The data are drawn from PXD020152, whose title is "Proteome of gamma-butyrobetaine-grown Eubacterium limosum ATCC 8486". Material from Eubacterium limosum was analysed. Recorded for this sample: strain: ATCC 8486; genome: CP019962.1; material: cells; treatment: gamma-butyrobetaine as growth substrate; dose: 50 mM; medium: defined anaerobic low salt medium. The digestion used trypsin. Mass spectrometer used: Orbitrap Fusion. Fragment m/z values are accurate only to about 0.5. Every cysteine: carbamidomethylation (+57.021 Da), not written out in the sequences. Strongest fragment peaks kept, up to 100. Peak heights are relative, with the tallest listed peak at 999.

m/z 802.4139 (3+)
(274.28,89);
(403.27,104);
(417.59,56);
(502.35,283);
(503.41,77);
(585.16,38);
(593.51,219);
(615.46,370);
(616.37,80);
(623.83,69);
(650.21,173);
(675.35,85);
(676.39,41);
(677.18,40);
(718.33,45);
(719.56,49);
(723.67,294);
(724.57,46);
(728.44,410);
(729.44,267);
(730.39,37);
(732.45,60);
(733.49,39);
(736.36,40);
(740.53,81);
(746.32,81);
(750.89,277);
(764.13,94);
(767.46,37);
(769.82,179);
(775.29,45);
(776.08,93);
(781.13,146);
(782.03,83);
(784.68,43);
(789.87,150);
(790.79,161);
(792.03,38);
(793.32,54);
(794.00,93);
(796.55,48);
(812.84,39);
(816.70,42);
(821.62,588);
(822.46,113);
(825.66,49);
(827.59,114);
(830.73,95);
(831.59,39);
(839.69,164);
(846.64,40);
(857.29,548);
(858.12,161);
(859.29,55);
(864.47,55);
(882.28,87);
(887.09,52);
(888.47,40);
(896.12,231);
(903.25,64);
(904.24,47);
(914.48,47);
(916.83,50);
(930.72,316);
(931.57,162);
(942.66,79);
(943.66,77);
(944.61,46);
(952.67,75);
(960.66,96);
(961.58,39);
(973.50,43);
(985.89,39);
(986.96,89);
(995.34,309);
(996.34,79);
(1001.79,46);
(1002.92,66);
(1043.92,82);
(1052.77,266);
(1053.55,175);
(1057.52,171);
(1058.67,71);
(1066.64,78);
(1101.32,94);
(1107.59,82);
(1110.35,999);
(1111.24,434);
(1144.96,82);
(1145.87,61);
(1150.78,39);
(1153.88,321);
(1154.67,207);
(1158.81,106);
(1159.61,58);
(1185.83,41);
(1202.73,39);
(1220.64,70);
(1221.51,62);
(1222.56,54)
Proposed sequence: VSDDEM[Oxidation]APVFLKDDVLIVEVR
ID confidence: 0.99
Elemental formula: C106H173N25O36S
Error: +0.1 ppm
Explained intensity: 54%
Bonds covered: 17 of 20
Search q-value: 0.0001
Protein's organism: Eubacterium limosum
Peaks accounted for: y2 274.28 | y3 403.27 | y4 502.35 | y4 isotope 503.41 | y10++ 593.51 | y5 615.46 | y5 isotope 616.37 | y11++ 650.21 | y6 728.44 | b13++ 732.45 | y19+++ 740.53 | b7-H2O 746.32 | b7 or y13-H2O++ 764.13 | b14++ 789.87 | y14++ 821.62 | y7 827.59 | b15++ 839.69 | y15++ 857.29 | b16++ 896.12 | y16++ 930.72 | y8 942.66 | b17++ 952.67 | y17++ 995.34 | y18++ 1052.77 | y9 1057.52 | y9 isotope 1058.67 | b19++ 1066.64 | y19++ 1110.35 | y20++ 1153.88 | y10 1185.83 | b11 1220.64 | b11 isotope 1221.51